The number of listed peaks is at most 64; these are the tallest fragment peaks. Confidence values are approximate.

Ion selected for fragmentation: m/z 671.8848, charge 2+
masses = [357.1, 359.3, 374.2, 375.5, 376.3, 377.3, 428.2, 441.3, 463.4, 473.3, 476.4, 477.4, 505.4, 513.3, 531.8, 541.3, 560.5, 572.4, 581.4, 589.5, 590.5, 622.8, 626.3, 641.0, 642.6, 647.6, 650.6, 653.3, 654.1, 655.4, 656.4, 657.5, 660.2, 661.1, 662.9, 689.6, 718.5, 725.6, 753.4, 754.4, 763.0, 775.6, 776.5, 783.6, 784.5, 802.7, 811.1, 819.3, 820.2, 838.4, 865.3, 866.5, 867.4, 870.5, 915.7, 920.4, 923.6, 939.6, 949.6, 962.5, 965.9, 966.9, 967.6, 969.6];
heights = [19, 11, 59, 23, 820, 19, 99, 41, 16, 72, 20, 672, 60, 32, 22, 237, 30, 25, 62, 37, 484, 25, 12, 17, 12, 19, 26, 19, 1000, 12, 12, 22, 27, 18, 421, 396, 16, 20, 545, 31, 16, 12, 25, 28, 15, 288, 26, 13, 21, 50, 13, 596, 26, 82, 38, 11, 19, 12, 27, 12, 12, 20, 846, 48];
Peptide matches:
* (+229.16)-PTEPESPK(+229.16) (confidence 0.60)
Neutral mass: 1341.755 Da
Explained peaks:
376.3: y1 +K(+229.16)
473.3: y2 +P
560.5: y3 +S
689.6: y4 +E
915.7: y6 +EP
428.2: b2 +(+229.16)-PT
783.6: b5 +EPE
870.5: b6 +S
967.6: b7 +P
949.6: b7-H2O
662.9: prec-H2O^2+
377.3: y1 iso1
784.5: b5 iso1

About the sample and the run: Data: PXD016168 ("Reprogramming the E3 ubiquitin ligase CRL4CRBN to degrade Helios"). Sample origin: Homo sapiens. Protein cleavage by trypsin. Tandem mass spectra were obtained on Orbitrap Fusion Lumos by means of CID fragmentation. The fragment scans are low resolution (about ±0.5 m/z).